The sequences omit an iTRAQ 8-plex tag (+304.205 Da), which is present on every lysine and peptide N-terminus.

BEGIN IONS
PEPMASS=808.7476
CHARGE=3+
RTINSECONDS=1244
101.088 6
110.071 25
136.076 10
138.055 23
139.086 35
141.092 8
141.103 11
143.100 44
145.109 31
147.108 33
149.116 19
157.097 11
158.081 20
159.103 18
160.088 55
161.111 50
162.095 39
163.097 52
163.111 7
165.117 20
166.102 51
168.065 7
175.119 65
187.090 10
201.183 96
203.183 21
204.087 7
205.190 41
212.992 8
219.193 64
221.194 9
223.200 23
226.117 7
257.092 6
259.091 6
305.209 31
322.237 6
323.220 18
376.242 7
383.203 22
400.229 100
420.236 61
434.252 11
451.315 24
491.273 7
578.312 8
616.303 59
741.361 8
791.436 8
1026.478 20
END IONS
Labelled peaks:
| m/z | ion |
|---|---|
| 175.119 | y(1)+ +R |
| 400.229 | y(4)+ +PGA |
| 616.303 | y(6)+ +SE |
| 1026.478 | y(10)+ |
| 420.236 | b(1)+ +D |
| 491.273 | b(2)+ +A |
| 578.312 | b(3)+ +S |
| 741.361 | b(4)+ +Y |
| 383.203 | y(4)-NH3+ |
| 226.117 | internal PGA |
| 136.076 | Y immonium |
| 305.209 | tag ion |
Proposed sequence: DASYITLSSRPTPDSEPGAR
Certainty: fairly confident
Also possible: nothing close
Modified residues: only the fixed ones
Calculated mass: 2423.2235 Da
Mass error: -1.1 ppm
Matched intensity: 30%
Bonds covered: 8 of 19
From protein: Family with sequence similarity 234 member B (A0A3Q1EJD0)
Protein positions: 468-487
Neutral mass: 2423.221 Da
Order taken from the database: I5-R10, P11-D14, S15-E16, P17-A19

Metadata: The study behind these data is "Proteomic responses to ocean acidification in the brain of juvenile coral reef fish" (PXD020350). Species: Acanthochromis polyacanthus. The study examines how elevated CO2 (short-term, long-term developmental and inter-generational exposure) affects the brain proteome of 5-week-old juvenile spiny damselfish whose parents were either behaviourally sensitive or tolerant to elevated CO2. Pools of three brains per treatment and parental phenotype were labelled with iTRAQ 8-plex, giving two experiments (two family lines) each mixing four CO2 treatments for two parental phenotypes. Sample details: material: whole brain; time: juvenile, 5 weeks old; extract: protein, tryptic peptides, SCX fractionated; mixed channels: control and elevated CO2 (short-term, long-term, inter-generational) for sensitive and tolerant parental phenotypes. The proteins had been digested by trypsin. The instrument was Q Exactive HF.